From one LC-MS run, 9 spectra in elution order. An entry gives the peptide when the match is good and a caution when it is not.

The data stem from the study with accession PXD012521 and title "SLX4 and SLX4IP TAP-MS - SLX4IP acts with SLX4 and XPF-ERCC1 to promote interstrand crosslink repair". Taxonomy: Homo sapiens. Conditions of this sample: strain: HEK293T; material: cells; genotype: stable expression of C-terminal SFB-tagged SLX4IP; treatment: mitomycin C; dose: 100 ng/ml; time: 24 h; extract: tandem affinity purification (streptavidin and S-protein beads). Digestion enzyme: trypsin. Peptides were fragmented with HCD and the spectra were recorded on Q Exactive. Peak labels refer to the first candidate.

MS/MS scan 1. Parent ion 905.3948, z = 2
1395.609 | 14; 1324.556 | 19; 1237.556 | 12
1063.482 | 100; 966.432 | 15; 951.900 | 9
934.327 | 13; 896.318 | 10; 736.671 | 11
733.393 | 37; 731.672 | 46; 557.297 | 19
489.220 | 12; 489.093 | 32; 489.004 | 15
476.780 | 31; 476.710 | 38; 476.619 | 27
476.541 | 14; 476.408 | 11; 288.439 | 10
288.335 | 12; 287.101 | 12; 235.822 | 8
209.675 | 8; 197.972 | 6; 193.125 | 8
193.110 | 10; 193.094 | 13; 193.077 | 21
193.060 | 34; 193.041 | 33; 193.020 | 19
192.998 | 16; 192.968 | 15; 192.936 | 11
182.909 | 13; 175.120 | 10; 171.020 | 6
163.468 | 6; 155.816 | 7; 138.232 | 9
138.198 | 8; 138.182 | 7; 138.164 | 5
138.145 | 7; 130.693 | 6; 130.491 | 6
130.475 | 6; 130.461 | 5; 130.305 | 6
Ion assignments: 966.432 = y9, 1063.482 = y10, 1237.556 = y12, 1324.556 = y13, 1395.609 = y14, 287.101 = b3
Proposed peptide: NDGQASSSPP(+15.99)SESM(+15.99)GQAK
Chance of being right: 30%
Next best: another sequence or form (70%)
Neutral mass: 1808.775 Da

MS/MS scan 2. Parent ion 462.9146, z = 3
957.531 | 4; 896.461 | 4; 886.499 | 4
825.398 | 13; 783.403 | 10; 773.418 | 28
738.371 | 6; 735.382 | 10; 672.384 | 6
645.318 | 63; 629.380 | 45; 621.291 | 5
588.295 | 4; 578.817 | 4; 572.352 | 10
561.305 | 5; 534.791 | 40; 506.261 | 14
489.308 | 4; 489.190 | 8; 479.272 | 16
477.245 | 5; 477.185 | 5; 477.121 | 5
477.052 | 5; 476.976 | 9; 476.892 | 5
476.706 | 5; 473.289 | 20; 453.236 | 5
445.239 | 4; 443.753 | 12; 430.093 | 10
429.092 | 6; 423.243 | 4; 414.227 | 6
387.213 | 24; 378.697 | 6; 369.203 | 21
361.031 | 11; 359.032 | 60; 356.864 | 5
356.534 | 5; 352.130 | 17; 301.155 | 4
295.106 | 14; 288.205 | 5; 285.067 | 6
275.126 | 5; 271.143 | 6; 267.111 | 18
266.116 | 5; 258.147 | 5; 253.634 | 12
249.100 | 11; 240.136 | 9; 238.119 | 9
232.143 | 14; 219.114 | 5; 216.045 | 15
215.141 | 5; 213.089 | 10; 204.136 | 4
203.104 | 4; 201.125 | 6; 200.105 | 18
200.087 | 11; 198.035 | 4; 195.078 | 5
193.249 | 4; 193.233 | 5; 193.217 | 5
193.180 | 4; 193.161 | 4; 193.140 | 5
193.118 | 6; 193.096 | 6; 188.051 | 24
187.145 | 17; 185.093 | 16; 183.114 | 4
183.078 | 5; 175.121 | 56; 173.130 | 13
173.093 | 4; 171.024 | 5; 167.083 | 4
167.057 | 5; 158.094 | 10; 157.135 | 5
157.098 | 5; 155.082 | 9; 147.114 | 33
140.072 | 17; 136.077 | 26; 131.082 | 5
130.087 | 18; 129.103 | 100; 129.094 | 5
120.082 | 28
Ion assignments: 175.121 = y1, 288.205 = y2, 588.295 = y4, 645.318 = y5, 773.418 = y6, 387.213 = y6^2, 886.499 = y7, 443.753 = y7^2, 957.531 = y8, 479.272 = y8^2, 578.817 = y10^2, 158.094 = y1-NH3, 378.697 = y6-NH3^2, 534.791 = y9-NH3^2, 213.089 = b2-H2O, 203.104 = a2, 271.143 = internal AQA, 301.155 = internal TAQ
Proposed peptide: ETAQAIKGM(+31.99)HIR
Chance of being right: 90%
Bond coverage: 8 of 11; Neutral mass: 1385.722 Da; Stretches of unproven order: E1-T2, A3-Q4, M9-H10

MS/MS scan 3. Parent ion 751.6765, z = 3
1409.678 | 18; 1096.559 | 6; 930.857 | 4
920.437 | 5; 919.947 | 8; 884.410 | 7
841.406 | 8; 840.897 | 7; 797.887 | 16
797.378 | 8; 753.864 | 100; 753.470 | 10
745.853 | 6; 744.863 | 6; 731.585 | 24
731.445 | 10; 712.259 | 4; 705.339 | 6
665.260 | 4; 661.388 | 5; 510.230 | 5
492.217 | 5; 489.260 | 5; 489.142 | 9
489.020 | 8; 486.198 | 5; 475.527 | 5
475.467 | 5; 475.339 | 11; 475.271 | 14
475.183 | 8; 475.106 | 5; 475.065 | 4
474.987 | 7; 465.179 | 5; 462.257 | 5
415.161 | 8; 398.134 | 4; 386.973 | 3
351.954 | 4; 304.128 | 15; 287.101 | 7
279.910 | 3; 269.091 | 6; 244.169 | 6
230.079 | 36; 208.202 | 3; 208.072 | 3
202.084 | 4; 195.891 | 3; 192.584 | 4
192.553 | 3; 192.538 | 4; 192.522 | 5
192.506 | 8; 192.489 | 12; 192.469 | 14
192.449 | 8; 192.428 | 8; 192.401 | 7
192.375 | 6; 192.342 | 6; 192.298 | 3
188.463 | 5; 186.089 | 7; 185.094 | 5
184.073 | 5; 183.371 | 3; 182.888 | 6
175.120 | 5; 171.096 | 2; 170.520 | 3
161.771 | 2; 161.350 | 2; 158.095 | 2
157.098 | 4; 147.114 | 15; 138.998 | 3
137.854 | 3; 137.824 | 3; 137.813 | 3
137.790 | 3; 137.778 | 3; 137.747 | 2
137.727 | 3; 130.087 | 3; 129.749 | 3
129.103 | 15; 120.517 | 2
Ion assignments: 147.114 = y1, 462.257 = y4, 661.388 = y6, 1409.678 = y13, 705.339 = y13^2, 753.864 = y14^2, 797.378 = y15^2, 840.897 = y16^2, 884.410 = y17^2, 230.079 = b2, 287.101 = b3, 415.161 = b4, 486.198 = b5, 129.103 = y1-H2O, 130.087 = y1-NH3, 744.863 = y14-H2O^2, 269.091 = b3-H2O, 398.134 = b4-NH3, 202.084 = a2, 841.406 = y16^2+i
Proposed peptide: NDGQASSSPPSESM(+31.99)GQAKDSIK
Chance of being right: 80%
Next best: another sequence or form (20%)
Neutral mass: 2252.008 Da

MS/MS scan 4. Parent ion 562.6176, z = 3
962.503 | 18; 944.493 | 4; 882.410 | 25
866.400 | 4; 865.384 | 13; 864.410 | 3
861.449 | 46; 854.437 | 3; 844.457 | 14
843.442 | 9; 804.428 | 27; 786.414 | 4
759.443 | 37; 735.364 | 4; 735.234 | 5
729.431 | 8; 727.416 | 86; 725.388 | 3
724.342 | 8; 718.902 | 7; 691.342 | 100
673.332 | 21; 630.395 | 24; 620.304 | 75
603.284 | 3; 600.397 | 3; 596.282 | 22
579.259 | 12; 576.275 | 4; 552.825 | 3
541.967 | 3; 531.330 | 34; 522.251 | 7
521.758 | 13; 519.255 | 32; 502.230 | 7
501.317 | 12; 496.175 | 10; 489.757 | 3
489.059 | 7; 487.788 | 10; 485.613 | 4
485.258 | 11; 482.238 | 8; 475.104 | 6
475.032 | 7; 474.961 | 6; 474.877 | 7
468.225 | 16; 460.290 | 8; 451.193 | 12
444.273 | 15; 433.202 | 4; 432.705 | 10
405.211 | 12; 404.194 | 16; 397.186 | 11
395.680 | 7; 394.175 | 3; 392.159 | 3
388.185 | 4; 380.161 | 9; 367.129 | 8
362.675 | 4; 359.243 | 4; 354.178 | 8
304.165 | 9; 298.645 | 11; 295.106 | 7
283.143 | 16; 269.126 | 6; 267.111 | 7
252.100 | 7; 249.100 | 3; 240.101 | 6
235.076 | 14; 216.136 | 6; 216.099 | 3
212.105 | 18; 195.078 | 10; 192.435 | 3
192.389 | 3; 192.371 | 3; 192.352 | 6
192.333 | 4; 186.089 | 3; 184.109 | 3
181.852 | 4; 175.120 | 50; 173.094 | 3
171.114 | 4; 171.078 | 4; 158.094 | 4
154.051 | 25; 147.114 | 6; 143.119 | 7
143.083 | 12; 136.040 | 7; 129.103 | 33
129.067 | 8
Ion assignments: 175.120 = y1, 304.165 = y2, 405.211 = y3, 519.255 = y4, 620.304 = y5, 691.342 = y6, 804.428 = y7, 861.449 = y8, 962.503 = y9, 212.105 = b2, 269.126 = b3, 397.186 = b4, 468.225 = b5, 596.282 = b6, 724.342 = b7, 882.410 = b9, 158.094 = y1-NH3, 388.185 = y3-NH3, 502.230 = y4-NH3, 673.332 = y6-H2O, 786.414 = y7-H2O, 843.442 = y8-H2O, 944.493 = y9-H2O, 195.078 = b2-NH3, 252.100 = b3-NH3, 380.161 = b4-NH3, 451.193 = b5-NH3, 579.259 = b6-NH3, 864.410 = b9-H2O, 865.384 = b9-NH3, 184.109 = a2, 143.119 = internal GL-CO, 171.114 = internal GL, 173.094 = internal AT, 186.089 = internal GQ, 216.099 = internal TN, 283.143 = internal PGQ, 354.178 = internal PGQA, 482.238 = internal PGQAQ
Proposed peptide: NPGQAQQTGLATNTER
Chance of being right: 99%
Bond coverage: 14 of 15; Neutral mass: 1684.831 Da; Cleavage: one end was not made by the enzyme; Stretches of unproven order: N1-P2

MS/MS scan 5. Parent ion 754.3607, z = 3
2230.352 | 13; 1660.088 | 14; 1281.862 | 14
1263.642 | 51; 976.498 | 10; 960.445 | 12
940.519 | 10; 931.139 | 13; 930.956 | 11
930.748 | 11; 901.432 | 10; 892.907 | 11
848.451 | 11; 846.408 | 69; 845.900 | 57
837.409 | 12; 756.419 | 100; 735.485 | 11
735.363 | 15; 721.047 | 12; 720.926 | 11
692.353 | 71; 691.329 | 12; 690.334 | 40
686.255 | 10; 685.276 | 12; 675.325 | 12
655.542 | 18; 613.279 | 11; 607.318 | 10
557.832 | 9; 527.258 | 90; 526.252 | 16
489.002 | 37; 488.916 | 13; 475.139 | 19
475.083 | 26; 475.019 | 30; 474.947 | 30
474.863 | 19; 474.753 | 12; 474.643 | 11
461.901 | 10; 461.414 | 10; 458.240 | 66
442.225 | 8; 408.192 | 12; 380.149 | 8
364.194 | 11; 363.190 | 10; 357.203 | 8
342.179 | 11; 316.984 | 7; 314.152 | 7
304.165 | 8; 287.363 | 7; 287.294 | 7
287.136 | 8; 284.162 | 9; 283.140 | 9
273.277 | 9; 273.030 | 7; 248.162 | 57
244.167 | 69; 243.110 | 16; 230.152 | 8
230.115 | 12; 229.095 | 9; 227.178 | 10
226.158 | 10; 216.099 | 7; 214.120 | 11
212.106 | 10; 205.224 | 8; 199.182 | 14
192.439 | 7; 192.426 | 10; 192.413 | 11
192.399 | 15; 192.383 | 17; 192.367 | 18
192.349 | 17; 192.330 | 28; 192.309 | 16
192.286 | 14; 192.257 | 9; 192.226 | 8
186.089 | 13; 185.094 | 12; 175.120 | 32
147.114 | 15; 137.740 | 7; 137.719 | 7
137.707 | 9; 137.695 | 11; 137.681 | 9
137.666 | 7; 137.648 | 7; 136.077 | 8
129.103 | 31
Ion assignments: 175.120 = y1, 304.165 = y2, 458.240 = y4, 692.353 = y6, 848.451 = y7, 976.498 = y8, 845.900 = y15^2, 960.445 = y17^2, 214.120 = b2, 342.179 = b3, 287.136 = y2-NH3, 846.408 = y15^2+i
Proposed peptide: VNQTQPEDTSGQQK(+27.99)PHPGER
Chance of being right: 80%
Next best: VNQTQPEDTS(+27.99)GQQKPHPGER (5%); another sequence or form (15%)
Neutral mass: 2260.060 Da

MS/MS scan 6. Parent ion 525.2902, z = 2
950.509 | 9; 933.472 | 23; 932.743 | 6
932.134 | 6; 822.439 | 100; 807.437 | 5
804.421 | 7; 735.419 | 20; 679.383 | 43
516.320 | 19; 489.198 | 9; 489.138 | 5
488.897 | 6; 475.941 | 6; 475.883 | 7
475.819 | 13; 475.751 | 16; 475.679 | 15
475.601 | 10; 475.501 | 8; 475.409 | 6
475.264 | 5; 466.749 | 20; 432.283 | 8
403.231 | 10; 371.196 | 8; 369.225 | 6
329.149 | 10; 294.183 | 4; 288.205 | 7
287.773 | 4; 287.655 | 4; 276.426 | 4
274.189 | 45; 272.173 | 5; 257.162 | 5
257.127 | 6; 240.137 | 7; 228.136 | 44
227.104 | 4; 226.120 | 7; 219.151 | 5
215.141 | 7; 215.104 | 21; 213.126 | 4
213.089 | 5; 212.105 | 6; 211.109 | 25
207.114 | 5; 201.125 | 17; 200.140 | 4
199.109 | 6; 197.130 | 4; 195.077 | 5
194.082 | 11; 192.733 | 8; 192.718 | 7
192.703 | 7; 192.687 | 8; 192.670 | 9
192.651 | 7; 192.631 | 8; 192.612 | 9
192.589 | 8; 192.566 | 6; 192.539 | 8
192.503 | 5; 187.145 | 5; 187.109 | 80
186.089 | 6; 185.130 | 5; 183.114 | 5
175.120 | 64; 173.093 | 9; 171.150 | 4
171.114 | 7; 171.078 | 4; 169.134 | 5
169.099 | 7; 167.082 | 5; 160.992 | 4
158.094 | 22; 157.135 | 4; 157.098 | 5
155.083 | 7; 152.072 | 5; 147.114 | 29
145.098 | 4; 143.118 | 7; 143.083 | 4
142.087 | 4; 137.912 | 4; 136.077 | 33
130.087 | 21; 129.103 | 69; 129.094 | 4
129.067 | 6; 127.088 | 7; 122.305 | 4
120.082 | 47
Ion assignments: 175.120 = y1, 274.189 = y2, 403.231 = y3, 516.320 = y4, 679.383 = y5, 822.439 = y6, 950.509 = y7, 475.751 = y7^2, 228.136 = b2, 371.196 = b3, 158.094 = y1-NH3, 257.162 = y2-NH3, 804.421 = y6-H2O, 933.472 = y7-NH3, 466.749 = y7-H2O^2, 211.109 = b2-NH3, 200.140 = a2, 136.077 = imm Y
Proposed peptide: VQE(+14.02)YLEVR
Chance of being right: 90%
Bond coverage: 7 of 7; Neutral mass: 1048.566 Da; Stretches of unproven order: none

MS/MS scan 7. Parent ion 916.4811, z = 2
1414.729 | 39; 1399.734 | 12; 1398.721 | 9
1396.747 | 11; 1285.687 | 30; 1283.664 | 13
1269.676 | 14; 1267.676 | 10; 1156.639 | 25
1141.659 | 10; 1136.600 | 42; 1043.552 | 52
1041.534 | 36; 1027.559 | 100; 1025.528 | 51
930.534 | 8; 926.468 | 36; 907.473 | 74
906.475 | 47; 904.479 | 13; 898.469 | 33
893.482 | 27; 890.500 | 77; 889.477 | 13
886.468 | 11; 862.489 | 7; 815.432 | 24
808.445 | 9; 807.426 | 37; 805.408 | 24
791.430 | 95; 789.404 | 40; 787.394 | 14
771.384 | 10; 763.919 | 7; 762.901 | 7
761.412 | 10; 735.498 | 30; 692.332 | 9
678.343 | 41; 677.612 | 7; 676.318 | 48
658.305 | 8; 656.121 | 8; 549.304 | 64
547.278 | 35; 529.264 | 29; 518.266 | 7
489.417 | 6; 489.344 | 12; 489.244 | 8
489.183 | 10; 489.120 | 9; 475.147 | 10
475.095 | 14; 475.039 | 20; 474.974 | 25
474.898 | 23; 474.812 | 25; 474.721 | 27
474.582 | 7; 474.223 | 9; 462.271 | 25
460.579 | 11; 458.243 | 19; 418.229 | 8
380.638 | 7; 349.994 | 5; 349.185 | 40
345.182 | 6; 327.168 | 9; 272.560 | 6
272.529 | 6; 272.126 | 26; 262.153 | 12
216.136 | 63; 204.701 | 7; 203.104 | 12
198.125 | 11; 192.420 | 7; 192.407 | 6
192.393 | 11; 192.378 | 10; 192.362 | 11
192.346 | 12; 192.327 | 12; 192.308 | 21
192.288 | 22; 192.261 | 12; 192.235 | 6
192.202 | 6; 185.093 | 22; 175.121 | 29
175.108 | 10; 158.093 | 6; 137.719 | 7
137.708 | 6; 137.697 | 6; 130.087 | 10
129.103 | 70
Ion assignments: 175.121 = y1, 262.153 = y2, 349.185 = y3, 462.271 = y4, 549.304 = y5, 678.343 = y6, 791.430 = y7, 890.500 = y8, 1043.552 = y9, 1156.639 = y10, 1285.687 = y11, 1414.729 = y12, 815.432 = y14^2, 203.104 = b2, 418.229 = b4, 547.278 = b5, 676.318 = b6, 789.404 = b7, 1041.534 = b9, 1283.664 = b11, 158.093 = y1-NH3, 1267.676 = y11-H2O, 762.901 = y13-H2O^2, 185.093 = b2-H2O, 272.126 = b3-H2O, 529.264 = b5-H2O, 658.305 = b6-H2O, 771.384 = b7-H2O, 1136.600 = b10-H2O, 175.108 = a2, 761.412 = a7, 907.473 = precursor-H2O^2, 198.125 = internal SK-H2O, 216.136 = internal SK, 327.168 = internal SKE-H2O, 345.182 = internal SKE, 474.223 = internal SKEE
Proposed peptide: TTSKEELH(+15.99)VLESLSSR
Chance of being right: 75%
Next best: another sequence or form (25%)
Neutral mass: 1830.948 Da

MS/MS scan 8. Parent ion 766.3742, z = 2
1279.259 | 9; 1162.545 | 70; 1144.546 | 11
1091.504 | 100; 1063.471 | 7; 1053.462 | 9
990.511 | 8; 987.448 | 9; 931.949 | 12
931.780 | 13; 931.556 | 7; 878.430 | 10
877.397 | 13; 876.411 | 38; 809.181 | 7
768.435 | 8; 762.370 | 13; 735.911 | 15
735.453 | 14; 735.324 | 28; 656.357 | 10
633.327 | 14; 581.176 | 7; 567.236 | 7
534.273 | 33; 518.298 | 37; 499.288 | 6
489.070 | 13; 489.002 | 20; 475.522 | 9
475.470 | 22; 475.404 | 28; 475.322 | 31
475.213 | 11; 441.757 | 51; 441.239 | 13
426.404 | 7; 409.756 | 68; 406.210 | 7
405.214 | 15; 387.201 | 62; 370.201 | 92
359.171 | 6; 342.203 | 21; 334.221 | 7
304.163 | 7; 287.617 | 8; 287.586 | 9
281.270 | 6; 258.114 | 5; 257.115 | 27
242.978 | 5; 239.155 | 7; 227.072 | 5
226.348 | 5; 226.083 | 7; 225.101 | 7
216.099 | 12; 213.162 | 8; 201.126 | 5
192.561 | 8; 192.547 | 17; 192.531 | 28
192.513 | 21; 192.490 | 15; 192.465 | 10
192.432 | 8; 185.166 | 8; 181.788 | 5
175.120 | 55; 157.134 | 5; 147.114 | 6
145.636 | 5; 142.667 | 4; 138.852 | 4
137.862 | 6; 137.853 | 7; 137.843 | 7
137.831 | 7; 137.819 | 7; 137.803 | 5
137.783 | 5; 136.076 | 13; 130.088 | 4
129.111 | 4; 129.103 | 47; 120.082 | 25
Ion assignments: 175.120 = y1, 304.163 = y2, 405.214 = y3, 518.298 = y4, 633.327 = y5, 762.370 = y6, 876.411 = y7, 1091.504 = y9, 1162.545 = y10, 257.115 = b2, 370.201 = b3, 441.239 = b4, 387.201 = y3-H2O, 987.448 = y8-NH3, 342.203 = a3
Proposed peptide: (+27.99)-DLLASQNEDLTER
Chance of being right: 90%
Bond coverage: 10 of 12; Neutral mass: 1530.734 Da; Stretches of unproven order: D1-L2, S5-Q6

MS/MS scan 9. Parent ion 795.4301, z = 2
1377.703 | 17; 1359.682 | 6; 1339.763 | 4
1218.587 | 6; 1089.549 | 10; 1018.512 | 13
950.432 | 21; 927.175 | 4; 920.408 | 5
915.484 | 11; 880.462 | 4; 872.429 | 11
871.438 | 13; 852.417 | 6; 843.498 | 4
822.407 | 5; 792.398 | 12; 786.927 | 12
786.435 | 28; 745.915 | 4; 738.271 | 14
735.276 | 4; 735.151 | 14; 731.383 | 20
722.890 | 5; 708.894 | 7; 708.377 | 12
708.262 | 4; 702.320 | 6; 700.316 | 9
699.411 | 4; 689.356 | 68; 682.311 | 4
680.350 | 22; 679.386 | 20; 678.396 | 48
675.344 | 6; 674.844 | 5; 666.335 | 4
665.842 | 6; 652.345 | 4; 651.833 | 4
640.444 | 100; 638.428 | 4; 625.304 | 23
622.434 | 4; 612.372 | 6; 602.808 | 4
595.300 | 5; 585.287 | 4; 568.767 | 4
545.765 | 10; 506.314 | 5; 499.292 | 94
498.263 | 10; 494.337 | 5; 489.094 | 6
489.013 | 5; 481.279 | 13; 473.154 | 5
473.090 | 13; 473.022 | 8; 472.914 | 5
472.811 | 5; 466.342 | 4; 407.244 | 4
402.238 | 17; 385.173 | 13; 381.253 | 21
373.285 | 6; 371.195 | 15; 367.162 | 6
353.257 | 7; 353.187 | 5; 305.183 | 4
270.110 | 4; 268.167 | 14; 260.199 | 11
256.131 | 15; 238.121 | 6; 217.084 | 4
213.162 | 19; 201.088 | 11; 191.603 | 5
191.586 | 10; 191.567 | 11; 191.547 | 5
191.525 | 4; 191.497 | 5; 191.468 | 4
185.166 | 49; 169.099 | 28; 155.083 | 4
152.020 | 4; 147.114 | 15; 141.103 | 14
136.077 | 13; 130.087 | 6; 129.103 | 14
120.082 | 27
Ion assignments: 147.114 = y1, 260.199 = y2, 373.285 = y3, 640.444 = y6, 880.462 = y8, 1377.703 = y13, 689.356 = y13^2, 213.162 = b2, 381.253 = b4, 950.432 = b9, 129.103 = y1-H2O, 130.087 = y1-NH3, 1359.682 = y13-H2O, 680.350 = y13-H2O^2, 185.166 = a2, 353.257 = a4, 786.435 = precursor-H2O^2, 786.927 = precursor-NH3^2, 238.121 = internal PAS-H2O, 256.131 = internal PAS, 268.167 = internal PGL, 385.173 = internal PASE, 494.337 = internal PGLLL, 498.263 = internal PASEL
Proposed peptide: VLPASELSDPGLLLK + a calcium ion in place of two protons (+37.947 Da) (site open)
Chance of being right: 90%
Neutral mass: 1588.846 Da